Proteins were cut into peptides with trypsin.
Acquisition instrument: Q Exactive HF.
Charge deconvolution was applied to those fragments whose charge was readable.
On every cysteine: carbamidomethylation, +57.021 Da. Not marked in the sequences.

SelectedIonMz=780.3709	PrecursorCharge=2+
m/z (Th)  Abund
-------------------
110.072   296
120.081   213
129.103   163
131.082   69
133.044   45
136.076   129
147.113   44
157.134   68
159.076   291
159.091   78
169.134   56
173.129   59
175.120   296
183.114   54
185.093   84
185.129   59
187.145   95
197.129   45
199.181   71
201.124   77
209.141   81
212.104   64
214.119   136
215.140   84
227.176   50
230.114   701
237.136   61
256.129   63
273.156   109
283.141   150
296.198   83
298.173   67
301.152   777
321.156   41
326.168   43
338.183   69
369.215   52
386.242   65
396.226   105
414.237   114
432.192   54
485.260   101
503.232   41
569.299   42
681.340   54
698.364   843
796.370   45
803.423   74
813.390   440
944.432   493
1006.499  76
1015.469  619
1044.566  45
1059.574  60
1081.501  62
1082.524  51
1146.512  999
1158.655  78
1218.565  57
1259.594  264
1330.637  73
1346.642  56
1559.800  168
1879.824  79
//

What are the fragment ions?
175.120 (y1 +R); 338.183 (y2 +Y); 698.364 (y5 +NVF); 813.390 (y6 +N(deam)); 944.432 (y7 +M); 1015.469 (y8 +A); 1146.512 (y9 +M); 1259.594 (y10 +I); 1330.637 (y11 +A); 159.076 (b2 +SA); 230.114 (b3 +A); 301.152 (b4 +A); 414.237 (b5 +I); 321.156 (y2-NH3); 681.340 (y5-NH3); 796.370 (y6-NH3); 212.104 (b3-H2O); 283.141 (b4-H2O); 396.226 (b5-H2O); 131.082 (a2); 273.156 (a4); 386.242 (a5); 157.134 (int. AI-CO); 185.129 (int. AI); 214.119 (int. NV); 120.081 (Imm-F); 136.076 (Imm-Y)

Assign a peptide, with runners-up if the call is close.
SAAAIMAMN(deam)NVFYR
Assignment confidence: 99%